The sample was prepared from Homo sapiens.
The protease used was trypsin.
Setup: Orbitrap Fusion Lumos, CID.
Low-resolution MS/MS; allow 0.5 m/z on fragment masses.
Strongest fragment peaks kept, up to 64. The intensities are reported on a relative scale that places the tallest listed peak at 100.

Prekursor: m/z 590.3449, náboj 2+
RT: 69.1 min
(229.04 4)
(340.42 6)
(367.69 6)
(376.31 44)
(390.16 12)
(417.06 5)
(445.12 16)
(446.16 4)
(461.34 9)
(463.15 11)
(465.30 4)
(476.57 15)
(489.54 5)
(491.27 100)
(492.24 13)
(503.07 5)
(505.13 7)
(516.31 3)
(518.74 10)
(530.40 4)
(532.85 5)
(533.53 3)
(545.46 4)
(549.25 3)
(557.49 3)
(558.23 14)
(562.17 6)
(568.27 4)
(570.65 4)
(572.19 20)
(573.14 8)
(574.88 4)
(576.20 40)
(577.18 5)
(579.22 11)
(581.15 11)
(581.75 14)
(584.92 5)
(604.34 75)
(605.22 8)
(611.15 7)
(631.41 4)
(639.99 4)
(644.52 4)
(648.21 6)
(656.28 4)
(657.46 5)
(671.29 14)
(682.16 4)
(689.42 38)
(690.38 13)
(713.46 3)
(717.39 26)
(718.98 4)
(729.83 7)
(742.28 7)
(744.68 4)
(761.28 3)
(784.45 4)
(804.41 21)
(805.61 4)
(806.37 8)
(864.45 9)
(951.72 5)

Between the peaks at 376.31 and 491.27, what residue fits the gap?
A difference of 114.96 is observed; it matches aspartate (D), residue mass 115.03.

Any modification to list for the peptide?
Yes, it has a TMT 6/10/11-plex tag on K8.

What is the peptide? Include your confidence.
1. DLSFLLDK[+229.1629] (99%)

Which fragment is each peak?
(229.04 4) b2
(340.42 6) ?
(367.69 6) ?
(376.31 44) y1
(390.16 12) ?
(417.06 5) ?
(445.12 16) b4-H2O
(446.16 4) b4-H2O M+1
(461.34 9) ?
(463.15 11) b4
(465.30 4) ?
(476.57 15) y6²⁺
(489.54 5) ?
(491.27 100) y2
(492.24 13) y2 M+1
(503.07 5) ?
(505.13 7) ?
(516.31 3) ?
(518.74 10) ?
(530.40 4) ?
(532.85 5) ?
(533.53 3) ?
(545.46 4) ?
(549.25 3) ?
(557.49 3) ?
(558.23 14) b5-H2O
(562.17 6) ?
(568.27 4) ?
(570.65 4) ?
(572.19 20) ?
(573.14 8) ?
(574.88 4) ?
(576.20 40) b5
(577.18 5) b5 M+1
(579.22 11) ?
(581.15 11) prec-H2O²⁺
(581.75 14) ?
(584.92 5) ?
(604.34 75) y3
(605.22 8) y3 M+1
(611.15 7) ?
(631.41 4) ?
(639.99 4) ?
(644.52 4) ?
(648.21 6) ?
(656.28 4) ?
(657.46 5) ?
(671.29 14) b6-H2O
(682.16 4) ?
(689.42 38) b6
(690.38 13) b6 M+1
(713.46 3) ?
(717.39 26) y4
(718.98 4) ?
(729.83 7) ?
(742.28 7) ?
(744.68 4) ?
(761.28 3) ?
(784.45 4) ?
(804.41 21) b7
(805.61 4) b7 M+1
(806.37 8) ?
(864.45 9) y5
(951.72 5) ?

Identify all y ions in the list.
y1, y2, y3, y4, y5 and y6.

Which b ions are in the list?
b2, b4, b5, b6 and b7.